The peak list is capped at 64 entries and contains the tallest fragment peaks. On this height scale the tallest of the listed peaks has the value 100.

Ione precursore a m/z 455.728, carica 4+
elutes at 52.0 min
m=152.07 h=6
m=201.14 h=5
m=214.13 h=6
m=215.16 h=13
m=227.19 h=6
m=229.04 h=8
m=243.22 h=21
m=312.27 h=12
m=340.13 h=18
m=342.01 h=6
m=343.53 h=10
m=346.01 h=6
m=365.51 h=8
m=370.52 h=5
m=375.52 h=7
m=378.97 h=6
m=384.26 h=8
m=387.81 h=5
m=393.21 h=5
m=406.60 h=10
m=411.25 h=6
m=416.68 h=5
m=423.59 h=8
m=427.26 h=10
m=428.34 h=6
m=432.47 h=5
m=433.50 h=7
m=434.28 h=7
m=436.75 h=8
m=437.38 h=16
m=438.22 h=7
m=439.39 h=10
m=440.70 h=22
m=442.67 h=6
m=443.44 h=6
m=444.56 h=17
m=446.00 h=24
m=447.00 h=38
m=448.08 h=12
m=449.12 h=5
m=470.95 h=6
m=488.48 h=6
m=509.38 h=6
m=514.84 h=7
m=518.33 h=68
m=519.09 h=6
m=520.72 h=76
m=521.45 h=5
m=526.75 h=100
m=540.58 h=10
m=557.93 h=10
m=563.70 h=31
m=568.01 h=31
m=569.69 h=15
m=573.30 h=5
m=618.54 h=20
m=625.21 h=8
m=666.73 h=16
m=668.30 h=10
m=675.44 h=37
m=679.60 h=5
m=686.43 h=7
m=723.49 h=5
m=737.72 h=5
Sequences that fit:
1) LEDLNTVLHQTEDHR (near certain)
PTMs: none
Calculated mass: 1818.8860 Da
Explained intensity: 39%
Precursor neutral mass: 1818.883 Da
Residues whose order the peaks leave open: L1-E2, D3-L4, V7-E12, H14-R15
Annotation: 526.75 -> y13+++, 518.33 -> y8++ or b9++, 675.44 -> y11++, 568.01 -> y9++, 243.22 -> b2, 618.54 -> y10++, 340.13 -> b3-H2O or y8-H2O+++, 215.16 -> a2, 312.27 -> y2, 427.26 -> y3, 668.30 -> b6-H2O, 686.43 -> b6

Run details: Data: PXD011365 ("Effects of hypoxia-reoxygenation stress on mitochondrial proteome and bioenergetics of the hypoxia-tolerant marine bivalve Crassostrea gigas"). Organism: Magallana gigas. The protein sample was treated with trypsin for digestion. Which fragmentation method? CID. Fragment m/z values are accurate only to about 0.5.